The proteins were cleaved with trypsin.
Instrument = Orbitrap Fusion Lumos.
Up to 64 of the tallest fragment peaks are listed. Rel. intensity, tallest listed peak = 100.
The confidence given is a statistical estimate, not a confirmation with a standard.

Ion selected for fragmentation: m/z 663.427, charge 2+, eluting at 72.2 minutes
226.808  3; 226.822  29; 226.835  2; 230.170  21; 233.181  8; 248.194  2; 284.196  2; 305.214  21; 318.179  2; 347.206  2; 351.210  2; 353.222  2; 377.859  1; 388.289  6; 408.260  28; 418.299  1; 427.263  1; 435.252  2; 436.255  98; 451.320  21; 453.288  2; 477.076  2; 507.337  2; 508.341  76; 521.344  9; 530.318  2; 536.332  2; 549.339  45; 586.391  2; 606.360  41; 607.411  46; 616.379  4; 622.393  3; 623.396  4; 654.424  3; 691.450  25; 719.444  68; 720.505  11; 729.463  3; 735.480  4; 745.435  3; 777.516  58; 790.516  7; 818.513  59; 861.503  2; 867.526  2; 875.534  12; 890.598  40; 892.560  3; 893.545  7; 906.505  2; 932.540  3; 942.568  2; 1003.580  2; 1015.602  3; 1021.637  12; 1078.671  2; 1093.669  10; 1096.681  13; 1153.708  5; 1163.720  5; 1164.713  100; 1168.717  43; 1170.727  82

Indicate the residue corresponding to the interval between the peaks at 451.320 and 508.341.
Here the gap is 57.021, a match for glycine (G) with its residue mass of 57.021.

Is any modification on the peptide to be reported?
Yes. Reportable: a TMTpro tag on the N-terminus and a TMTpro tag on K7.

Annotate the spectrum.
y1 +K(+304.21)	451.320
y2 +G	508.341
y3 +V	607.411
y5 +GL	777.516
y6 +I	890.598
b1 +(+304.21)-M	436.255
b2 +I	549.339
b3 +G	606.360
b4 +L	719.444
b5 +V	818.513
b6 +G	875.534
a1	408.260
a2	521.344
a4	691.450
a5	790.516
parent-H2O²⁺	654.424
internal-IGL	284.196
intact tag	305.214

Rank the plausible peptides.
(+304.21)-MIGLVGK(+304.21) (99%)

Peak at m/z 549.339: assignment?
Ion: b2. m/z: 549.339. Corresponds to the first 2 residues (MI), charge 1+.

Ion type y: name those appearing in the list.
y1, y2, y3, y5 and y6.

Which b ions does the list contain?
b1, b2, b3, b4, b5 and b6.

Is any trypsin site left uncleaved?
No.